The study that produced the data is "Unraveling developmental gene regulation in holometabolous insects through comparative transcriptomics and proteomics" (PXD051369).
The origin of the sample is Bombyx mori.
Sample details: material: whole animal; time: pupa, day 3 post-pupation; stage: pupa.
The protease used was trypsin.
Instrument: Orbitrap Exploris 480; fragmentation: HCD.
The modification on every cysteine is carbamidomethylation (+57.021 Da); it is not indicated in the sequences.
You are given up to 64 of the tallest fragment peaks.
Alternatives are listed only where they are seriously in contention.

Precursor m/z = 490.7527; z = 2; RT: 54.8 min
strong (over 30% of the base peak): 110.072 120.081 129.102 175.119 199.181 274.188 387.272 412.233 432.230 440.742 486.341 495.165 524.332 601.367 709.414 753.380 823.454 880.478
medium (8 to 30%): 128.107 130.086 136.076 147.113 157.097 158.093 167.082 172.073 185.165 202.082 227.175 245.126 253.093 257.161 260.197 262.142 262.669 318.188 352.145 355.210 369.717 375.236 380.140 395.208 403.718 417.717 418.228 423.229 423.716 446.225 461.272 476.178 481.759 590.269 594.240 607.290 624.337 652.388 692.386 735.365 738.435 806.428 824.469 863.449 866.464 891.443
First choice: (-17.03)-QMHDVIVR
Estimated probability: 0.99
Modified residues: cyclisation to pyroglutamate on the N-terminus; Intensity explained: 30%; Bonds covered: 6 of 7; Protein match: Sepiapterin reductase (Spr, C0STP8); Protein's organism: Bombyx mori; Order taken from the database: Q1-M2
Identified fragments:
* 175.119 = y1
* 274.188 = y2
* 387.272 = y3
* 486.341 = y4
* 601.367 = y5
* 738.435 = y6
* 369.717 = y6²⁺
* 380.140 = b3
* 495.165 = b4
* 594.240 = b5
* 158.093 = y1-NH3
* 257.161 = y2-NH3
* 352.145 = a3
* 110.072 = imm. H